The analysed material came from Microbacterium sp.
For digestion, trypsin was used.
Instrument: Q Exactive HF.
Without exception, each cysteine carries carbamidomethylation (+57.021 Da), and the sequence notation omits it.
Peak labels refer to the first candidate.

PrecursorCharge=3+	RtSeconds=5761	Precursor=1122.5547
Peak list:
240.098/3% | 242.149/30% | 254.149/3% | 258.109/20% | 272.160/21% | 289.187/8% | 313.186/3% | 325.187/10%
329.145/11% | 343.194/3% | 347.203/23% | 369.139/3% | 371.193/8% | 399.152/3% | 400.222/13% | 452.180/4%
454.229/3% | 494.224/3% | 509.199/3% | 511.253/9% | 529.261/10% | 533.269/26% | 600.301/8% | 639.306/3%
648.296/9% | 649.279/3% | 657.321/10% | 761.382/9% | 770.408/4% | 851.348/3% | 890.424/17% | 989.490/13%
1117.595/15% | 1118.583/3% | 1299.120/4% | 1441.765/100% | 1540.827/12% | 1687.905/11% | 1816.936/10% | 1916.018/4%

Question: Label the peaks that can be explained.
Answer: 347.203 [y3]; 533.269 [y5]; 648.296 [y6]; 761.382 [y7]; 890.424 [y8]; 989.490 [y9]; 1117.595 [y10]; 1441.765 [y13]; 1540.827 [y14]; 1687.905 [y15]; 1816.936 [y16]; 1916.018 [y17]; 272.160 [b3]; 400.222 [b4]; 529.261 [b5]; 600.301 [b6]; 657.321 [b7]; 770.408 [b8]; 254.149 [b3-H2O]; 511.253 [b5-H2O]; 639.306 [b7-H2O]; 240.098 [internal-QE-H2O]; 242.149 [internal-LQ]; 258.109 [internal-QE]; 313.186 [internal-ALQ]; 325.187 [internal-PNL]; 329.145 [internal-QEA]; 371.193 [internal-LQE]

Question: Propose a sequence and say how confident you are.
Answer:
* SALQEAGIDYESADVEFVPNLKVEIDADTAR (prob. 0.99)

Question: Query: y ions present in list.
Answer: y3, y5, y6, y7, y8, y9, y10, y13, y14, y15, y16 and y17.

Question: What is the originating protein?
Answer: Probable transcriptional regulatory protein F6W70_08635 (F6W70_08635, A0A4Y4BB00, Microbacterium maritypicum), residues 186 to 216.

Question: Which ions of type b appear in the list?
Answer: b3, b4, b5, b6, b7 and b8.

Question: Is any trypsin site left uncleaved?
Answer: Yes, 1: after K22.